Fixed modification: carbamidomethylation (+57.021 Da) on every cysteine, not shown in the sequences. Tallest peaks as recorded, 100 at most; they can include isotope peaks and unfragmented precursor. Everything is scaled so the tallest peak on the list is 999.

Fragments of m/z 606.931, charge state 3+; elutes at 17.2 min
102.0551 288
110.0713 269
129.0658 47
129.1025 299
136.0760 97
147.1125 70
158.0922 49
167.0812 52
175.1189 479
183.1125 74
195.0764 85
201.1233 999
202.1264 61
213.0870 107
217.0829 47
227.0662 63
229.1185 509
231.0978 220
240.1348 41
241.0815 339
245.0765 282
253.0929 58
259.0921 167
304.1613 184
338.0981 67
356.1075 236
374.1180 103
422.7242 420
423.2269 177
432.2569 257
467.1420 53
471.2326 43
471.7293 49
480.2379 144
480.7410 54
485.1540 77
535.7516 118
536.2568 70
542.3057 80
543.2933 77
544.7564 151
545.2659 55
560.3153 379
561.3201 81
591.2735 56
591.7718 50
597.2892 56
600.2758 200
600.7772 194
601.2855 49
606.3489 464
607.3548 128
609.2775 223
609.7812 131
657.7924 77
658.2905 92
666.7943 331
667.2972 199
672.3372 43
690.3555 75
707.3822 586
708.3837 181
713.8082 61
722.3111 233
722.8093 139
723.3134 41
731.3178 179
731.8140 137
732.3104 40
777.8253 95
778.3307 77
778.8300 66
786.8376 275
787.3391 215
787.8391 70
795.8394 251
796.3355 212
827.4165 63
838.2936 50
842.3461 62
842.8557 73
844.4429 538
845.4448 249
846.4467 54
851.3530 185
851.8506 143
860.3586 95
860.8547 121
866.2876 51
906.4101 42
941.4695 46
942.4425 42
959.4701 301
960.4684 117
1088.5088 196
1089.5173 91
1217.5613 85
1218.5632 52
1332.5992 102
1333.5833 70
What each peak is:
y(1)	175.1189
y(2)	304.1613
y(3)	432.2569
y(4)	560.3153
y(5)	707.3822
y(6)	844.4429
y(6)(2+)	422.7242
y(7)	959.4701
y(7)(2+)	480.2379
y(8)	1088.5088
y(8)(2+)	544.7564
y(9)	1217.5613
y(9)(2+)	609.2775
y(10)(2+)	666.7943
y(11)(2+)	731.3178
y(12)(2+)	795.8394
y(13)(2+)	860.3586
b(2)	229.1185
y(1)-NH3	158.0922
y(4)-H2O	542.3057
y(4)-NH3	543.2933
y(5)-NH3	690.3555
y(6)-NH3	827.4165
y(7)-NH3	942.4425
y(7)-H2O(2+)	471.2326
y(7)-NH3(2+)	471.7293
y(8)-H2O(2+)	535.7516
y(9)-H2O(2+)	600.2758
y(10)-H2O(2+)	657.7924
y(11)-H2O(2+)	722.3111
y(12)-H2O(2+)	786.8376
y(13)-H2O(2+)	851.3530
a(2)	201.1233
int. ED-CO	217.0829
int. ED-H2O	227.0662
int. EE-CO	231.0978
int. EE-H2O	241.0815
int. ED	245.0765
int. DH	253.0929
int. EE	259.0921
int. EED-H2O	356.1075
int. EED	374.1180
imm E	102.0551
imm H	110.0713
a(2) isotope	202.1264
y(6)(2+) isotope	423.2269
y(7)(2+) isotope	480.7410
y(8)-H2O(2+) isotope	536.2568
y(4) isotope	561.3201
y(9)-H2O(2+) isotope	600.7772
y(9)(2+) isotope	609.7812
y(10)-H2O(2+) isotope	658.2905
y(10)(2+) isotope	667.2972
y(5) isotope	708.3837
y(11)-H2O(2+) isotope	722.8093
y(11)-H2O(2+) 2nd isotope	723.3134
y(11)(2+) isotope	731.8140
y(11)(2+) 2nd isotope	732.3104
y(12)-H2O(2+) isotope	787.3391
y(12)-H2O(2+) 2nd isotope	787.8391
y(12)(2+) isotope	796.3355
y(6) isotope	845.4448
y(6) 2nd isotope	846.4467
y(13)-H2O(2+) isotope	851.8506
y(13)(2+) isotope	860.8547
y(7) isotope	960.4684
y(8) isotope	1089.5173
y(9) isotope	1218.5632
Likeliest peptide: VEEEDEEDHFQKER
Confidence: almost certain
Also possible: -
Precursor neutral mass: 1817.771 Da; Order taken from the database: none

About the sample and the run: Experimental condition: run type: standard. Fragment ions were generated by HCD. Origin: chemical peptide synthesis.